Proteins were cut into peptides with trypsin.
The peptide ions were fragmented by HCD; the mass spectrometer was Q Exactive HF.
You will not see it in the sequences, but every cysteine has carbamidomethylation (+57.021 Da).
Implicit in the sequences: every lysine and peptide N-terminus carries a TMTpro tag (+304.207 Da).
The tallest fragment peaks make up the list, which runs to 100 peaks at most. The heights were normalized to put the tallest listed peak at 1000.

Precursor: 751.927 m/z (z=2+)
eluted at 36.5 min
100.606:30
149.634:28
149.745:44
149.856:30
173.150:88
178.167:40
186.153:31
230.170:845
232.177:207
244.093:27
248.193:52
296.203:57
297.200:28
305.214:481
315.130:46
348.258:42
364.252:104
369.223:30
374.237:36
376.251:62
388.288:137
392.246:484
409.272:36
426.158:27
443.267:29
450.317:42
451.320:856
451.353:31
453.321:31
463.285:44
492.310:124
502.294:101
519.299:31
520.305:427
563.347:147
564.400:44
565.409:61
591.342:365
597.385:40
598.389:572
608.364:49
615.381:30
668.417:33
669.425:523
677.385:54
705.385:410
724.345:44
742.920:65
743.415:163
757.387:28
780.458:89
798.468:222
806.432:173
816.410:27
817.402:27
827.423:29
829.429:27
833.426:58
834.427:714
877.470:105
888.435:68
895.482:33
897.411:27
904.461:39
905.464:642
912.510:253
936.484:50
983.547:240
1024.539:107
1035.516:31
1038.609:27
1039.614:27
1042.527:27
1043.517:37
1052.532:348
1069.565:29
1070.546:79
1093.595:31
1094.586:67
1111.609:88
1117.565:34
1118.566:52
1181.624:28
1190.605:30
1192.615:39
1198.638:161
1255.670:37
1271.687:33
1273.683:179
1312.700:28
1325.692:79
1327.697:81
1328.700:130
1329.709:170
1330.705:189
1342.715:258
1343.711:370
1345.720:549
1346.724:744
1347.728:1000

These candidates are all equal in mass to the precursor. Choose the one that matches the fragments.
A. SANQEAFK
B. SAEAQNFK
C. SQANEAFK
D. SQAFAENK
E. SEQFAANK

C: SQANEAFK. The counts of b and y ions that match are 11 for A, 7 for B, 14 for C, 8 for D and 4 for E.

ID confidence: 99%
Peaks accounted for:
* 244.09 = int NE
* 305.21 = intact tag
* 315.13 = int ANE
* 364.25 = a1
* 392.25 = b1
* 451.32 = y1
* 492.31 = a2
* 502.29 = b2-H2O
* 520.31 = b2
* 563.35 = a3
* 591.34 = b3
* 598.39 = y2
* 669.43 = y3
* 677.39 = a4
* 705.39 = b4
* 742.92 = p-H2O²⁺
* 743.42 = p-NH3²⁺
* 780.46 = y4-H2O
* 798.47 = y4
* 806.43 = a5
* 816.41 = b5-H2O
* 817.40 = b5-NH3
* 834.43 = b5
* 877.47 = a6
* 888.44 = b6-NH3
* 895.48 = y5-NH3
* 905.46 = b6
* 912.51 = y5
* 983.55 = y6
* 1024.54 = a7
* 1035.52 = b7-NH3
* 1052.53 = b7
* 1093.60 = y7-H2O
* 1094.59 = y7-NH3
* 1111.61 = y7